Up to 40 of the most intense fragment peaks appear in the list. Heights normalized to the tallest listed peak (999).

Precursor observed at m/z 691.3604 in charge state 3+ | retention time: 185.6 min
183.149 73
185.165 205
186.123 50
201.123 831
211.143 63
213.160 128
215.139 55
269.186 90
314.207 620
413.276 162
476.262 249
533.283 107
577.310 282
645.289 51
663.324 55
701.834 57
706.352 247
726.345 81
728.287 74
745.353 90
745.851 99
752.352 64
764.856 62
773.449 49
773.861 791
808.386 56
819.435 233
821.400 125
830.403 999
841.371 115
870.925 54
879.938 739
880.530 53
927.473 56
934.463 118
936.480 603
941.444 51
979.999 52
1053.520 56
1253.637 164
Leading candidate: SLLVIGSLAFDDIETPFGR, carrying a sodium ion in place of a proton (+21.982 Da) at an undetermined site - 0.90
Observed mass: 2071.059 Da
Fragment annotation:
* 476.262 = y4
* 577.310 = y5
* 706.352 = y6
* 819.435 = y7
* 934.463 = y8
* 645.289 = y11++
* 701.834 = y12++
* 745.353 = y13++
* 773.861 = y14++
* 830.403 = y15++
* 879.938 = y16++
* 936.480 = y17++
* 201.123 = b2
* 314.207 = b3
* 413.276 = b4
* 1253.637 = b12
* 764.856 = y14-H2O++
* 821.400 = y15-H2O++
* 870.925 = y16-H2O++
* 927.473 = y17-H2O++
* 185.165 = int LV-CO
* 213.160 = int LV
* 745.851 = y13++ isotope

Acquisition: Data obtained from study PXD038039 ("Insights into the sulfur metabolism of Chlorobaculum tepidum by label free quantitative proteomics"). Derived from Chlorobaculum tepidum TLS. Conditions of this sample: material: whole cell lysate; time: 40 hours post incubation. The proteins were cleaved with trypsin. Fragmentation technique: HCD.